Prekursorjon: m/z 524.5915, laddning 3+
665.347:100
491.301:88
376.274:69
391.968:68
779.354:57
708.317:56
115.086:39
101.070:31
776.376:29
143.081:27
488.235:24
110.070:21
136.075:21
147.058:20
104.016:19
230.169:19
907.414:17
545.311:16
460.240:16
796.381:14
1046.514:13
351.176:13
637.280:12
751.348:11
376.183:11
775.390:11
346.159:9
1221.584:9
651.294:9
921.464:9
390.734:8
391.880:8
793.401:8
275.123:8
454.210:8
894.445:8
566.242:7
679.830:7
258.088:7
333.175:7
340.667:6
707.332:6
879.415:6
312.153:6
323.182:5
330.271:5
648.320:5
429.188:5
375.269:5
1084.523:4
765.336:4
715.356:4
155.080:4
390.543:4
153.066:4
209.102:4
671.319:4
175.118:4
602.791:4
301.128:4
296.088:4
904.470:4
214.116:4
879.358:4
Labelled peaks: [(376.274, "y1"), (491.301, "y2"), (665.347, "y3"), (333.175, "y3 2+"), (793.401, "y4"), (921.464, "y6"), (1084.523, "y7"), (1221.584, "y8"), (679.830, "y9 2+"), (143.081, "b2"), (214.116, "b3"), (351.176, "b4"), (488.235, "b5"), (651.294, "b6"), (708.317, "b7"), (779.354, "b8"), (907.414, "b9"), (454.210, "b9 2+"), (648.320, "y3-NH3"), (775.390, "y4-H2O"), (776.376, "y4-NH3"), (115.086, "a2"), (323.182, "a4"), (460.240, "a5"), (879.415, "a9"), (209.102, "internal-AH"), (275.123, "internal-HH"), (301.128, "internal-HY"), (346.159, "internal-AHH"), (429.188, "internal-HYGA"), (101.070, "Imm-Q"), (110.070, "Imm-H"), (136.075, "Imm-Y"), (230.169, "whole tag")]
Proposed peptide: AAAHHYGAQC(pam)DK(tmt) 99%
PTMs: propionamide on C10 and a TMT 6/10/11-plex tag on K12
Monoisotopic mass: 1570.7514 Da
Share of listed intensity explained: 72%
Protein match: NADH dehydrogenase [ubiquinone] 1 alpha subcomplex subunit 8 (Ndufa8, Q9DCJ5)
Location: 27-38
Residues whose order the peaks leave open: none

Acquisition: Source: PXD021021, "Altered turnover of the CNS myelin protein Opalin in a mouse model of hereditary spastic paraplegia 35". organism=Mus musculus. Sample details: material: brain myelin; mixed conditions: wild type and FA2H knockout at 6, 13 and 17 months. Proteins were subjected to digestion with trypsin. Mass spectrometer: LTQ Orbitrap Velos. Multiply charged fragments may be listed at their singly charged m/z, since the data were charge-deconvoluted.